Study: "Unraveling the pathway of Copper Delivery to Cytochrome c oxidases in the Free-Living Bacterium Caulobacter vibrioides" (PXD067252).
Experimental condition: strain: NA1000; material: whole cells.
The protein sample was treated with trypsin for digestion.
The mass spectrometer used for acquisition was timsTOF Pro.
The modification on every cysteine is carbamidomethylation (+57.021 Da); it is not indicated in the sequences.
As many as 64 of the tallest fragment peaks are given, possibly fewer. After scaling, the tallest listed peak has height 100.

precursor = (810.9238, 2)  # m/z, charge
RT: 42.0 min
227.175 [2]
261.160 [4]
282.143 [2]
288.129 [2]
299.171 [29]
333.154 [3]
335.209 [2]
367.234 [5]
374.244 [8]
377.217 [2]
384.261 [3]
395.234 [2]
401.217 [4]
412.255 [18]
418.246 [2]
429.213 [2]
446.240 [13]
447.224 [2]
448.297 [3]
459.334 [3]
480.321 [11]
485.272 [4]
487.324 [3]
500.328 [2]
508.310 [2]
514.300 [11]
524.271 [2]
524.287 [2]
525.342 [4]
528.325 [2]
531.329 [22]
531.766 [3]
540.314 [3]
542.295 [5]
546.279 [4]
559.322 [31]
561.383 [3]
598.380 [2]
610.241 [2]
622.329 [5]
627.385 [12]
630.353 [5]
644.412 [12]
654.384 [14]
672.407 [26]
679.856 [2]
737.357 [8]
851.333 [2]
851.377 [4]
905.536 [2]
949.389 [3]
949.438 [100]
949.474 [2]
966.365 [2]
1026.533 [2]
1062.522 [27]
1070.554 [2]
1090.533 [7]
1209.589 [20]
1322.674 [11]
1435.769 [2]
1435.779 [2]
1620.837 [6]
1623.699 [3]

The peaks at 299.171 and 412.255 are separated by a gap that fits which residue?
Peak-to-peak difference 113.084; matches leucine or isoleucine (L/I), residue mass 113.084.

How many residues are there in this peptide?
It has 14 residues.

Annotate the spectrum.
622.329 [y5], 737.357 [y6], 949.438 [y8], 1062.522 [y9], 531.766 [y9++], 1209.589 [y10], 1322.674 [y11], 1435.769 [y12], 299.171 [b3], 412.255 [b4], 559.322 [b5], 672.407 [b6], 282.143 [b3-NH3], 542.295 [b5-NH3], 384.261 [a4], 531.329 [a5], 644.412 [a6], 1620.837 [precursor], 227.175 [int. LL], 261.160 [int. LF], 374.244 [int. LLF], 487.324 [int. LLFI]

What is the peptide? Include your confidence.
GQLLFIPDDQATFR
How sure: 99%

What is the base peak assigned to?
m/z 949.438 is y8: the last 8 residues (PDDQATFR), charge 1+.

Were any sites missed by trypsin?
The peptide contains none.

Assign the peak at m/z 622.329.
The identity of the m/z 622.329 peak is y5: the last 5 residues (QATFR), charge 1+.

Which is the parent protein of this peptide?
TonB-dependent receptor (CCNA_03444, A0A0H3CDA5), residues 237 to 250.